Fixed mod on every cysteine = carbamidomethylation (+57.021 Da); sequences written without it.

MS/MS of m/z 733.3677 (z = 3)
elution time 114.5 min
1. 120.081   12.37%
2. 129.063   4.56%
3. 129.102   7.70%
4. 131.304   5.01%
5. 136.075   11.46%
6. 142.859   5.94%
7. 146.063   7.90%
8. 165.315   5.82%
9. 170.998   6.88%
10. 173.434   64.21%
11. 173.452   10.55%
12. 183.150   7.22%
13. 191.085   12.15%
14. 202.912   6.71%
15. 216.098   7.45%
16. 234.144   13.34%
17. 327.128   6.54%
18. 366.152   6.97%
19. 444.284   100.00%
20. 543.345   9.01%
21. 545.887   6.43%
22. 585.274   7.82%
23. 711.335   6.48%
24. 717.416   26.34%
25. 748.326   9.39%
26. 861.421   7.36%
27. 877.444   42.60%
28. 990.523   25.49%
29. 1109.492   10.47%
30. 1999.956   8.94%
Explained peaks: 234.144 = y2 +SK, 444.284 = y4 +PL, 543.345 = y5 +V, 717.416 = y7 +SS, 877.444 = y8 +C, 990.523 = y9 +L, 1109.492 = b10, 129.102 = y1-H2O, 585.274 = b6-H2O, 748.326 = b7-H2O, 191.085 = a2, 216.098 = int(SQ), 136.075 = immonium Y
Putative IDs:
* MSPSSLYSQQVLCSSVPLSK | 90%
Chemical formula: C94H156N24O32S2
Theoretical neutral mass: 2197.0759 Da
Intensity explained: 61%
Bond coverage: 7 of 19
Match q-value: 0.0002
Source protein: Afadin- and alpha-actinin-binding protein (Ssx2ip, Q8VC66)
Position in protein: 28-47
Species: Mus musculus
Observed mass: 2197.081 Da
Order not shown by the fragments: M1-Q10, P17-L18, S19-K20

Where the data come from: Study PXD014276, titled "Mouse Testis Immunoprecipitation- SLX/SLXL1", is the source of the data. Biological source: Mus musculus. The sample: material: testis lysate; treatment: SLX/SLXL1 antibody immunoprecipitation. Protein cleavage by trypsin. Ions fragmented via HCD.